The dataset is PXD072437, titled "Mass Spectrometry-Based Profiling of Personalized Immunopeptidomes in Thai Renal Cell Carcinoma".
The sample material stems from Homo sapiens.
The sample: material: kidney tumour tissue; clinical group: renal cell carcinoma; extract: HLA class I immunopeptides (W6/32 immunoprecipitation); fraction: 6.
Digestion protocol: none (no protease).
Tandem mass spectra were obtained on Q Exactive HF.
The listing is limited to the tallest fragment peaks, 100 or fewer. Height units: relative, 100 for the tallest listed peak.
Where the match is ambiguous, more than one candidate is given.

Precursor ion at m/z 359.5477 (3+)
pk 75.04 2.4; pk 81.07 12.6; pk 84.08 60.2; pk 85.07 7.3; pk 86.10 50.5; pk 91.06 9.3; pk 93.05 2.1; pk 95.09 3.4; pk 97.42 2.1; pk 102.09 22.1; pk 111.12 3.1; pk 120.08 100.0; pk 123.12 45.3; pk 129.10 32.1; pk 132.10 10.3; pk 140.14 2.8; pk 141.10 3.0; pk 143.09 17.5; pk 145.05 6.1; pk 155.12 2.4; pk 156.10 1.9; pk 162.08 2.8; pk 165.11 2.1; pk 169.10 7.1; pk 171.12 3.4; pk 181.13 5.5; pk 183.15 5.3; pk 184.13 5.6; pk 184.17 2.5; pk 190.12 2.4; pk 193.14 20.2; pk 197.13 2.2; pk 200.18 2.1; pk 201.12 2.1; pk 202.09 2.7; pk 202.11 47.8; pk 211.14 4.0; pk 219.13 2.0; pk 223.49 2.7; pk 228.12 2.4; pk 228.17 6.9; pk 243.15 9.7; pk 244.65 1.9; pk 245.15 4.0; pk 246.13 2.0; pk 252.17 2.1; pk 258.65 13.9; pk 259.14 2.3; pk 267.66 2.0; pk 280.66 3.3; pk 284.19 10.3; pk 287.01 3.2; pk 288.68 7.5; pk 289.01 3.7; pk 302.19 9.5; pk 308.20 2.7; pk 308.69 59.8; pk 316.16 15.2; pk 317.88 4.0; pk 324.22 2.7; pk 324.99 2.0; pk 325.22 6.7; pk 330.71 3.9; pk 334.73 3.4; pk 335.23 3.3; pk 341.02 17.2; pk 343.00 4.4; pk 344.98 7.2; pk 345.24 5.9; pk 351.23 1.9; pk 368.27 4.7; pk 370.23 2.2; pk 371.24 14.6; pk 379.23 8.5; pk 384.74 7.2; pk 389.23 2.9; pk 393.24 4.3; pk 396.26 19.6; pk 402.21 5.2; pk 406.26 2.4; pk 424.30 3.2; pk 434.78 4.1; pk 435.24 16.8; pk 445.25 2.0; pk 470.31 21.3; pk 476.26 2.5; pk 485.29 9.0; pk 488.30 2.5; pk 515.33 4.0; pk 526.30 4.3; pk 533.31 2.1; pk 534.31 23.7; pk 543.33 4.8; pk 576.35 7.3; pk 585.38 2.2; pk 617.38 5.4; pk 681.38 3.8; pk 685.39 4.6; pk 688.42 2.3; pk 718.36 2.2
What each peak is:
Imm-F	120.08
Imm-K-NH3	84.08
Imm-L/I	86.10
y_4+	534.31
y_4-CH4SO+	470.31
b_4+	396.26
y_3+	435.24
internal PAF	316.16
y_3-CH4SO+	371.24
y_1+	132.10
b_4-NH3+	379.23
b_2+	228.17
b_3+	325.22
y_5-CH4SO+	617.38
b_5+	543.33
a_4+	368.27
b_5-NH3+	526.30
b_2-NH3+	211.14
a_5+	515.33
y_5+	681.38
b_3-NH3+	308.20
y_6-CH4SO+	688.42
y_4-NH3++	259.14
a_2+	200.18
y_4++	267.66
Top candidate: KVPAFVRM[+15.9949]I
Estimated probability: 99%
Modified residues: oxidation on M8; Explained intensity: 42%; Bonds covered: 6 of 8; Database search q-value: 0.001; Protein: Phosphatidylinositol transfer protein beta isoform (PITPNB, P48739); Location: 67-75; Protein's organism: Homo sapiens